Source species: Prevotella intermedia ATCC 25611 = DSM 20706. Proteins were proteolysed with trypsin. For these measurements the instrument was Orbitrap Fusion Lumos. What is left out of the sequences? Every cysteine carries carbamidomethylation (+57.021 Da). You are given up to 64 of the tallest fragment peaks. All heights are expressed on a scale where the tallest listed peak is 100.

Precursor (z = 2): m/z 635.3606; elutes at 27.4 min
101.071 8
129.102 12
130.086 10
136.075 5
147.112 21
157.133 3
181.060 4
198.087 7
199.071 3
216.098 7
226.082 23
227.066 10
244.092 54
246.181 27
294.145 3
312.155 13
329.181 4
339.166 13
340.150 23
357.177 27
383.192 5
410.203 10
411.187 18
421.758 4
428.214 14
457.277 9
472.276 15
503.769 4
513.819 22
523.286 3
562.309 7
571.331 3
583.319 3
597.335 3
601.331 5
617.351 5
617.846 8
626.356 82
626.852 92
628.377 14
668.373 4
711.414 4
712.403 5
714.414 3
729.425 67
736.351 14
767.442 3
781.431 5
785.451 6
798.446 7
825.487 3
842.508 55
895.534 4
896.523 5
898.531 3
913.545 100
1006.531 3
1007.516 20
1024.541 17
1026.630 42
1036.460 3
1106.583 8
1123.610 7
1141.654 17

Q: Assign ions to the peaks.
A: 101.071 is a1, 129.102 is y1-H2O, 130.086 is y1-NH3, 147.112 is y1, 216.098 is a2, 226.082 is b2-H2O, 227.066 is b2-NH3, 244.092 is b2, 246.181 is y2, 329.181 is a3, 339.166 is b3-H2O, 340.150 is b3-NH3, 357.177 is b3, 410.203 is b4-H2O, 411.187 is b4-NH3, 421.758 is y7++, 428.214 is b4, 457.277 is y8++, 472.276 is y4, 503.769 is b9-H2O++, 513.819 is y9++, 523.286 is b5-H2O, 562.309 is b10++, 571.331 is y10++, 626.356 is parent-H2O++, 626.852 is parent-NH3++, 628.377 is y5, 711.414 is y6-H2O, 712.403 is y6-NH3, 729.425 is y6, 798.446 is b7, 825.487 is y7-NH3, 842.508 is y7, 895.534 is y8-H2O, 896.523 is y8-NH3, 913.545 is y8, 1006.531 is b9-H2O, 1007.516 is b9-NH3, 1024.541 is b9, 1026.630 is y9, 1106.583 is b10-NH3, 1123.610 is b10, 1141.654 is y10

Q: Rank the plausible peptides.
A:
1. QDIAITRPEVK: 0.99